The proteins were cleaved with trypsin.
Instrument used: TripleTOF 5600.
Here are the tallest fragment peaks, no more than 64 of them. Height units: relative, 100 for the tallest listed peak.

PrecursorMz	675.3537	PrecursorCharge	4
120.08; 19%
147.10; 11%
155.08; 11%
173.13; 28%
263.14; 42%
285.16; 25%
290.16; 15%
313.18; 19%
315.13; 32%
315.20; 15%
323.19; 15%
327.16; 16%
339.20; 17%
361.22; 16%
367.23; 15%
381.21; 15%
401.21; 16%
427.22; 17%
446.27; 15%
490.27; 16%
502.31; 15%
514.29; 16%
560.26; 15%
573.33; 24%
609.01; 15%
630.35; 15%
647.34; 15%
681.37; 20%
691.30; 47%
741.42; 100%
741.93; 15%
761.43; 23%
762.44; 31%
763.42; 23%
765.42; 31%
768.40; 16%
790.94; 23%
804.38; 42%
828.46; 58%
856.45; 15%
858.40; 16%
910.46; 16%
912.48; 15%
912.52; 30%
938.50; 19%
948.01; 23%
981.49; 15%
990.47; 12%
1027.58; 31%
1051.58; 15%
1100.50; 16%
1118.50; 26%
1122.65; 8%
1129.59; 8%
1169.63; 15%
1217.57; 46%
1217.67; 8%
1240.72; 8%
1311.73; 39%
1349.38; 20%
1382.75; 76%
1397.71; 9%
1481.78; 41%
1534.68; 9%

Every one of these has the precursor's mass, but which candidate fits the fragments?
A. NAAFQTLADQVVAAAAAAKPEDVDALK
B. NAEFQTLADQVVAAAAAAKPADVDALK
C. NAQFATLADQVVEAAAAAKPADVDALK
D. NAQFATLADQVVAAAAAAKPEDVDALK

Option B, NAEFQTLADQVVAAAAAAKPADVDALK. The b and y ions that match come to 1 for A, 19 for B, 7 for C and 1 for D.

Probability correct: 99%
What each peak is:
immonium F	120.08
internal-AAAA	285.16
b3	315.13
y4	446.27
internal-FQTL	490.27
y10++	514.29
y14-H2O++	647.34
b6	691.30
y16++	741.42
y16++ M+1	741.93
y17++	790.94
b7	804.38
y8	828.46
b8-NH3	858.40
y19++	912.48
y9-H2O	938.50
y20++	948.01
b9	990.47
y10	1027.58
b10-H2O	1100.50
b10	1118.50
y12	1169.63
b11	1217.57
y13	1240.72
y14	1311.73
y15	1382.75
y16	1481.78